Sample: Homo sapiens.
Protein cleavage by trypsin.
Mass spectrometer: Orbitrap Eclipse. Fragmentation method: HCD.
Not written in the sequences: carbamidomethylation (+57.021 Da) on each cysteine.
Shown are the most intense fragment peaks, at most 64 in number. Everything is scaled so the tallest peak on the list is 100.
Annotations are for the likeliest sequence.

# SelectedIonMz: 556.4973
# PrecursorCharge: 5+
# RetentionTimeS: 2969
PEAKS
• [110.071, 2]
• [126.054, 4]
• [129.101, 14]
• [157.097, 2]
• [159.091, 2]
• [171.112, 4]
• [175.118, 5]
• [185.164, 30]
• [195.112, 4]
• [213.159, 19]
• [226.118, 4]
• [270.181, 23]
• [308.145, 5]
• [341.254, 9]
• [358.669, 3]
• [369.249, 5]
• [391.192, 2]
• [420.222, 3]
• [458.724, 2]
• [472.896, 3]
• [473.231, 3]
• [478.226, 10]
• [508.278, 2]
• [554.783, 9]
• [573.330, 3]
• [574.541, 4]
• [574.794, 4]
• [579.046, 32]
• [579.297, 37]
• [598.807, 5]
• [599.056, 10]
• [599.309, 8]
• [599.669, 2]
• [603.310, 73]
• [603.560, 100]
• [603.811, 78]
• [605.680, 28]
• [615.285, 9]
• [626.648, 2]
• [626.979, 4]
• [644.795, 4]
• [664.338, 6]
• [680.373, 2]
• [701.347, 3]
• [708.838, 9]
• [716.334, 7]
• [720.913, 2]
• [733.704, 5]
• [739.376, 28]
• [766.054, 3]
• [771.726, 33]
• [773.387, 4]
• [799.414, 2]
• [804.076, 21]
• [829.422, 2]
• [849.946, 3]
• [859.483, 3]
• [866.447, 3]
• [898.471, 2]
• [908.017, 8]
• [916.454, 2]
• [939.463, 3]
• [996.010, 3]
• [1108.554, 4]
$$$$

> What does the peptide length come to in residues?
Residues: 24.

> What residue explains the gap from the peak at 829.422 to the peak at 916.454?
Observed difference: 87.032. Matching residue: serine (S). Residue mass: 87.032.

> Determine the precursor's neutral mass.
2777.450 Da, calculated as (m/z − 1.00728) × 5.

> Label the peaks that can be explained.
771.726	y(19)+++
185.164	a(2)+
739.376	y(18)+++
270.181	b(3)+
804.076	y(20)+++
213.159	b(2)+
478.226	y(4)+
708.838	y(12)++
341.254	a(4)+
615.285	y(5)+
716.334	y(6)+
664.338	y(16)+++
308.145	y(5)++
369.249	b(4)+
175.118	y(1)+
626.979	y(15)+++ iso1
1108.554	y(18)++
644.795	y(11)++
358.669	y(6)++
996.010	y(16)++
473.231	y(12)+++ iso1
472.896	y(12)+++
420.222	int(PPPQ)
939.463	y(15)++
916.454	y(8)+
110.071	imm H
391.192	y(3)+
159.091	imm W
829.422	y(7)+
626.648	y(15)+++
680.373	int(PPPQIF)
458.724	y(8)++

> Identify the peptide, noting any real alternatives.
VLGVPPPQIFWKKENESLTHSTDR [99%]